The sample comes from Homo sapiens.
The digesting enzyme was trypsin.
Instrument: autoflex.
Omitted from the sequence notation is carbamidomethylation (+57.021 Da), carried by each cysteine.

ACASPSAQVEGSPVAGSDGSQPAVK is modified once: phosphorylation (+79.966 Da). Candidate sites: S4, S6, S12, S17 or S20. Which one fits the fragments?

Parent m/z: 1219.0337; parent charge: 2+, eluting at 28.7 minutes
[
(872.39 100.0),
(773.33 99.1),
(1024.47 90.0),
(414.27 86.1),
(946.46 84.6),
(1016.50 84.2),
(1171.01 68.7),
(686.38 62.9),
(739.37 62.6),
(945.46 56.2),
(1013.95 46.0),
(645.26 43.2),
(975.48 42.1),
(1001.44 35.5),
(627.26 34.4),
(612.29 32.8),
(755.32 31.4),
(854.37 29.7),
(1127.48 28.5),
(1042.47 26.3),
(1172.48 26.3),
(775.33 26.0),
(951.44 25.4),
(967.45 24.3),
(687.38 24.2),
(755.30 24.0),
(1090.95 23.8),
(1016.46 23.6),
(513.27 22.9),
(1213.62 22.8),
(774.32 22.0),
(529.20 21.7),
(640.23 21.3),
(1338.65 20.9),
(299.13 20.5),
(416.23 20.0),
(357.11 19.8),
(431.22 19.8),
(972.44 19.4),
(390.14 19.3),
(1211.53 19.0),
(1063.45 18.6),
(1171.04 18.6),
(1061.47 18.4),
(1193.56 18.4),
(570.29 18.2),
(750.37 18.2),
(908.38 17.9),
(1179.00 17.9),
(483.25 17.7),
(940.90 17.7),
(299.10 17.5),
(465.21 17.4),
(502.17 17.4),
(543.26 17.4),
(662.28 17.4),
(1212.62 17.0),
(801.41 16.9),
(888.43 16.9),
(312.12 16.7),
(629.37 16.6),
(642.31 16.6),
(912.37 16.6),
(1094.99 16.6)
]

The modification lies on S12, hence ACASPSAQVEGS[+79.9663]PVAGSDGSQPAVK. S12 fits y10 at 945.46, y11 at 1016.50 and y13 at 1212.62; the alternative, S17, fails to. A fit to b7 at 645.26, b8 at 773.33 and b9 at 872.39 is obtained with S12 and not with S6. The site that agrees with b8 at 773.33, b9 at 872.39 and y21++ at 1024.47 is S12 and not S4.

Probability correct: 99%
Annotation:
872.39	b9
773.33	b8
1024.47	y21++
414.27	y4
1016.50	y11
686.38	y7
945.46	y10
645.26	b7
975.48	y21-H3PO4++
1001.44	b10
627.26	b7-H2O
755.32	b8-H2O
854.37	b9-H2O
1127.48	b12-H3PO4
1213.62	y13 13C
1338.65	y15-H3PO4
390.14	b4
483.25	PSAQV internal
1212.62	y13
801.41	y8
888.43	y9
629.37	y6
1094.99	y23-NH3++